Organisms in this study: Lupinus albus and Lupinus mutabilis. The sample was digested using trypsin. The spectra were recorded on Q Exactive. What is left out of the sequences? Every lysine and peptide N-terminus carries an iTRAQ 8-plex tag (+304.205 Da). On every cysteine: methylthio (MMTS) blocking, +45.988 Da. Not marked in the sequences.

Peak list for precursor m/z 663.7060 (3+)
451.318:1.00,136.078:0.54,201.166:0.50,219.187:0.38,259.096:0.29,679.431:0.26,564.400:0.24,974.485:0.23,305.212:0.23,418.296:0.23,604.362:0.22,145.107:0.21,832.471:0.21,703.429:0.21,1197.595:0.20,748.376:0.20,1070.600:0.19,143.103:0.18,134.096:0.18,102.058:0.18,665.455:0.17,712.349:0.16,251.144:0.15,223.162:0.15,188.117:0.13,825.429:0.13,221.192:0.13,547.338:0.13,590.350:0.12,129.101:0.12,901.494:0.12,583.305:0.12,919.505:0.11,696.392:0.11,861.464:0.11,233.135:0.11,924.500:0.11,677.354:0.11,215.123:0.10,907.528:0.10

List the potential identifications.
LEGVESYDIDLK (0.99)

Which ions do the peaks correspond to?
- y1+ +K, 451.318
- y2+ +L, 564.400
- y3+ +D, 679.431
- y5+ +DI, 907.528
- y6+ +Y, 1070.600
- b1+ +L, 418.296
- b2+ +E, 547.338
- b3+ +G, 604.362
- b4+ +V, 703.429
- b5+ +E, 832.471
- b6+ +S, 919.505
- b8+ +YD, 1197.595
- b6-H2O+, 901.494
- immonium Y, 136.078
- intact tag, 305.212

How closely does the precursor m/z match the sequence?
The calculated m/z equals 663.7049; accordingly, the error equals +1.7 ppm.

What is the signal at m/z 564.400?
m/z 564.400 is identified as y2+, representing the last 2 residues (LK), charge 1+.